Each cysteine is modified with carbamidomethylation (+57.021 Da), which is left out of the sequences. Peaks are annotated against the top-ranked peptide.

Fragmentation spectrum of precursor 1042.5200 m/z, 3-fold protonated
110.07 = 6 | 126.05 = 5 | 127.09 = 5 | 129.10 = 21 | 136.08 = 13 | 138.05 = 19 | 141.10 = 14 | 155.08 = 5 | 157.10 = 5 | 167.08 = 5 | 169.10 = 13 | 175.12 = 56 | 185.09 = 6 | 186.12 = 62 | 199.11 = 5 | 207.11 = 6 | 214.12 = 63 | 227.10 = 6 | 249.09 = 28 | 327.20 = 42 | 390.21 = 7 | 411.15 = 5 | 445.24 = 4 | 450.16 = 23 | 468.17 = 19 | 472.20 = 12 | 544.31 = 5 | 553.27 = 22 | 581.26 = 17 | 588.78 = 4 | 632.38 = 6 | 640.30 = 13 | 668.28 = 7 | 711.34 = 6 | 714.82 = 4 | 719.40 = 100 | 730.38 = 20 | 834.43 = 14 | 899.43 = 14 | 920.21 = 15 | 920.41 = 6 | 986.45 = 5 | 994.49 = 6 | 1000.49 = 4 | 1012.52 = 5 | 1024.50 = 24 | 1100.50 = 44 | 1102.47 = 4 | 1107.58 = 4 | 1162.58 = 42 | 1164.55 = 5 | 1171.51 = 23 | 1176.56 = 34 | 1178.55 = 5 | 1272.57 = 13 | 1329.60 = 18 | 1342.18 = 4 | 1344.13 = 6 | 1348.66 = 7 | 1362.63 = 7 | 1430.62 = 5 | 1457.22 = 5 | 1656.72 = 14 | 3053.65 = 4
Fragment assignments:
136.08: immonium Y
157.10: int(SP-CO)
167.08: int(SP-H2O)
175.12: y1
185.09: int(SP)
186.12: a2
199.11: int(PE-CO)
214.12: b2
227.10: int(PE)
327.20: b3
390.21: y4
553.27: y5
640.30: y6
711.34: y7
899.43: y9
986.45: y10
1100.50: y12
1171.51: y13
1272.57: y14
1329.60: y15
1430.62: y16
1656.72: y18
Hits:
1. NVLLNSLQKEDKSPETGTAGGSSTASYSAGR (prob. 0.99)
Mods: none | Chemical formula: C129H213N39O51 | Monoisotopic mass: 3124.5273 Da | Protein: Biorientation of chromosomes in cell division protein 1-like 1 (BOD1L1, Q8NFC6) | Taxon: Homo sapiens | Neutral mass: 3124.538 Da

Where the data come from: The sample was prepared from Homo sapiens. Sample conditions: material: peripheral blood mononuclear cells; treatment: inflammatory stimulation; extract: nuclear proteins; method: Q Exactive LC-MS/MS. Digest: trypsin. Ions fragmented via HCD.